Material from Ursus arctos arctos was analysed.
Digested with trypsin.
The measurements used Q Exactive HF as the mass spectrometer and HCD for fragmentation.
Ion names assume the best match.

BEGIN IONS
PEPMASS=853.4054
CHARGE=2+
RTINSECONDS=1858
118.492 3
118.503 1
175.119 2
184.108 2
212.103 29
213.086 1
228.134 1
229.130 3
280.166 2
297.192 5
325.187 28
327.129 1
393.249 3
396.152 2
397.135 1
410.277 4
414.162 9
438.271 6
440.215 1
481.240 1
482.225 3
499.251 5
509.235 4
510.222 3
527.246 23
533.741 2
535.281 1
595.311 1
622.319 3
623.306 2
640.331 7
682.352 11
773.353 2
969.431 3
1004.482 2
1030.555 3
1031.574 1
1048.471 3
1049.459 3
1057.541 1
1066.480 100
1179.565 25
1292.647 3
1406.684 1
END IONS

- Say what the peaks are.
  175.119 [y1 +R], 535.281 [y5], 682.352 [y6 +F], 969.431 [y9 +DGD], 1066.480 [y10 +P], 533.741 [y10^2+], 1179.565 [y11 +I], 1292.647 [y12 +I], 1406.684 [y13 +N], 414.162 [b4], 527.246 [b5 +I], 640.331 [b6 +I], 1048.471 [y10-H2O], 1049.459 [y10-NH3], 396.152 [b4-H2O], 397.135 [b4-NH3], 509.235 [b5-H2O], 510.222 [b5-NH3], 622.319 [b6-H2O], 623.306 [b6-NH3], 499.251 [a5], 184.108 [internal PN-CO], 212.103 [internal PN], 213.086 [internal DP], 228.134 [internal NI], 325.187 [internal PNI], 327.129 [internal DPN], 438.271 [internal PNII], 440.215 [internal DPNI]

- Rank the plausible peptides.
  1. SDPNIIPDGDFSSSVR | 0.99

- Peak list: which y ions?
  y1, y5, y6, y9, y10, y11, y12 and y13.

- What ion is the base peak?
  The ion y10 accounts for m/z 1066.480: the last 10 residues (PDGDFSSSVR), charge 1+.